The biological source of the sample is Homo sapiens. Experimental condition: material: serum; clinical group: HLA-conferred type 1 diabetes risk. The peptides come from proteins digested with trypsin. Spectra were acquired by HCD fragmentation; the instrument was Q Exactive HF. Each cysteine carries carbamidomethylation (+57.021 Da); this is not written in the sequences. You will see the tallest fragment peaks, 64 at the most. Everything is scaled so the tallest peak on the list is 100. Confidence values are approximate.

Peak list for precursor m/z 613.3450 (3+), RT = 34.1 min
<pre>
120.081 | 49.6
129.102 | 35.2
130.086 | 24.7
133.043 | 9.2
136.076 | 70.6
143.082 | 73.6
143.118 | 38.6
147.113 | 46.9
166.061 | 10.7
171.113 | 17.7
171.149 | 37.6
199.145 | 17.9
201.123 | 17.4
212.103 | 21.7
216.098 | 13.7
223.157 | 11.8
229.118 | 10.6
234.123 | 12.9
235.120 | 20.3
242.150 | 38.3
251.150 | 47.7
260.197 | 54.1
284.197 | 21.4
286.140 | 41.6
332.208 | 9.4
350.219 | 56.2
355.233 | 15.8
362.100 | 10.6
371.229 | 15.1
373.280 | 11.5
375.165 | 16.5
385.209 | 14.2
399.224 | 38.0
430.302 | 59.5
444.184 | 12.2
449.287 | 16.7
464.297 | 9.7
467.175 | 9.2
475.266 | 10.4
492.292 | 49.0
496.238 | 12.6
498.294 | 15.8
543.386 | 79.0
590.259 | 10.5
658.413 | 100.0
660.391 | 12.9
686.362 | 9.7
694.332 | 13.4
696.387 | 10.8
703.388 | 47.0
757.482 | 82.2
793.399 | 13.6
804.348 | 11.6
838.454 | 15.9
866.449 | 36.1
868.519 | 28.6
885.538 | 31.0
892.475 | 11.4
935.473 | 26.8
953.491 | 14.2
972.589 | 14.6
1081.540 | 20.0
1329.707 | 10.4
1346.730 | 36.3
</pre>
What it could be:
1) [Carbamyl]-VVLHPNYSQVDIGLIK (highly likely)
Calculated monoisotopic mass: 1837.0098 Da
Precursor mass error: +1.8 ppm
Cleavages seen: 14 of 15
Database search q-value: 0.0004
From protein: Haptoglobin (HP, P00738)
Measured neutral mass: 1837.013 Da
Residues whose order the peaks leave open: P5-N6
Fragment assignments: y1 (147.113), y2 (260.197), y3 (373.280), y4 (430.302), y5 (543.386), y6 (658.413), y7 (757.482), y8 (885.538), y12 (1346.730), b1 (143.082), b2 (242.150), b3 (355.233), b4 (492.292), b6 (703.388), b7 (866.449), b8 (953.491), b9 (1081.540), y1-H2O (129.102), y1-NH3 (130.086), y8-NH3 (868.519), y12-NH3 (1329.707), b6-NH3 (686.362), b8-H2O (935.473), a4 (464.297), a7 (838.454), internal IG-CO (143.118), internal IG (171.113), internal DI-CO (201.123), internal PN (212.103), internal SQ (216.098), internal LH-CO (223.157), internal DI (229.118), internal HP (235.120), internal LH (251.150), internal IGL (284.197), internal DIG (286.140), internal VLH (350.219), internal PNY (375.165), internal VDIG (385.209), internal DIGL (399.224), internal PNYSQ (590.259), immonium Y (136.076)